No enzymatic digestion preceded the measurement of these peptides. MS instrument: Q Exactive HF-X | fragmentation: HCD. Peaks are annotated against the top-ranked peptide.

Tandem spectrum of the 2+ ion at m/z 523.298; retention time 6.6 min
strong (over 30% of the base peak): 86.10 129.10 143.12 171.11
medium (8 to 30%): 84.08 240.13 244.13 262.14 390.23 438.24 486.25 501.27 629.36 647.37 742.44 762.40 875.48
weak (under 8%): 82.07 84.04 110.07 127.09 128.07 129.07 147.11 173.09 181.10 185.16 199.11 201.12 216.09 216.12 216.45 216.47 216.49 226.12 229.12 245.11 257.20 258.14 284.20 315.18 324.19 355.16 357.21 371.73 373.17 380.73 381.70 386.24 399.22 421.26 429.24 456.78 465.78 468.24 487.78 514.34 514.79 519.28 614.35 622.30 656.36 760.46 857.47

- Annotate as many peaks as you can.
  262.14 → y2 +KD
390.23 → y3 +K
519.28 → y4 +E
647.37 → y5 +K
324.19 → y5^2+
762.40 → y6 +D
381.70 → y6^2+
875.48 → y7 +I
438.24 → y7^2+
487.78 → y8^2+ +V
171.11 → b2 +AV
284.20 → b3 +I
399.22 → b4 +D
656.36 → b6 +KE
456.78 → b8^2+ +KK
244.13 → y2-H2O
245.11 → y2-NH3
501.27 → y4-H2O
629.36 → y5-H2O
315.18 → y5-H2O^2+
857.47 → y7-H2O
429.24 → y7-H2O^2+
143.12 → a2
514.79 → precursor-NH3^2+
201.12 → int. ID-CO
229.12 → int. ID
240.13 → int. KE-H2O
257.20 → int. KK
258.14 → int. KE
355.16 → int. DKE-H2O
357.21 → int. IDK
373.17 → int. DKE
386.24 → int. KEK
486.25 → int. IDKE
84.04 → imm(E-H2O)
84.08 → imm(K-NH3)
86.10 → imm(L/I)

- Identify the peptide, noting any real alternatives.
  AVIDKEKKD [high, 99%]

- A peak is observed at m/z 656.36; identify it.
  You are looking at b6 at m/z 656.36, which corresponds to the first 6 residues (AVIDKE), charge 1+.